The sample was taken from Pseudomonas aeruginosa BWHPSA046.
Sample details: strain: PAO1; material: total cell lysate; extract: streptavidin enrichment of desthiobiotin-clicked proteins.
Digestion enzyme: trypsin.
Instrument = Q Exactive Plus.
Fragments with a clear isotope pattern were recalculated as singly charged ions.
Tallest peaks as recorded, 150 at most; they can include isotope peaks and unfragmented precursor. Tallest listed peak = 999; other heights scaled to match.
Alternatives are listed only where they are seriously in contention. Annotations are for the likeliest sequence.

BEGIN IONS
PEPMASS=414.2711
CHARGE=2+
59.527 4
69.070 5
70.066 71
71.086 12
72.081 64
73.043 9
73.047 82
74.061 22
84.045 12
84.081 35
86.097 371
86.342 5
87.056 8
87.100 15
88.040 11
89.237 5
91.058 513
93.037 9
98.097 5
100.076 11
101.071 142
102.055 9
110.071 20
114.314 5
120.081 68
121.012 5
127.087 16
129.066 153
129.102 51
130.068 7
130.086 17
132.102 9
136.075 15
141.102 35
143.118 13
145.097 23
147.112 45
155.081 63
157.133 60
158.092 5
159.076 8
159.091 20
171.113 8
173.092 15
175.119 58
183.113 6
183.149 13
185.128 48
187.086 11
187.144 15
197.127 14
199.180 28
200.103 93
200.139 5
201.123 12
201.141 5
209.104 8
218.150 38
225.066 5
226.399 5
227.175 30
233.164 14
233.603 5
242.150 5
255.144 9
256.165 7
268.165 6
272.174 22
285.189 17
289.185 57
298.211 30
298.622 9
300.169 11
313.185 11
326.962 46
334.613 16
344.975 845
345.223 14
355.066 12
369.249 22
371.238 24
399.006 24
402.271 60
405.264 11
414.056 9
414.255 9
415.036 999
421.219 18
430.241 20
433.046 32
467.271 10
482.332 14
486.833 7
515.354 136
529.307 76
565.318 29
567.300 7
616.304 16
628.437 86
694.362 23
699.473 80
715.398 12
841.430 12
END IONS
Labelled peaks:
  86.097 immonium L/I
  129.066 b2
  101.071 a2
  515.354 y5
  200.103 b3
  628.437 y6
  699.473 y7
  402.271 y4
  289.185 y3
  129.102 y1-H2O
  147.112 y1
  218.150 y2
  84.081 immonium K-NH3
  298.211 int ALL
  369.249 int AALL
  130.086 y1-NH3
  87.100 immonium L/I 13C
  201.123 y2-NH3
  313.185 b4
  405.264 prec-H2O++
  256.165 int AAL
  130.068 b2 13C
  200.139 y2-H2O
First choice: GAALLLAAK
Posterior probability: 99%
Next best: none in contention
Molecular formula: C38H70N10O10 | Calculated mass: 826.5276 Da | Intensity explained: 28% | Stretches of unproven order: G1-A2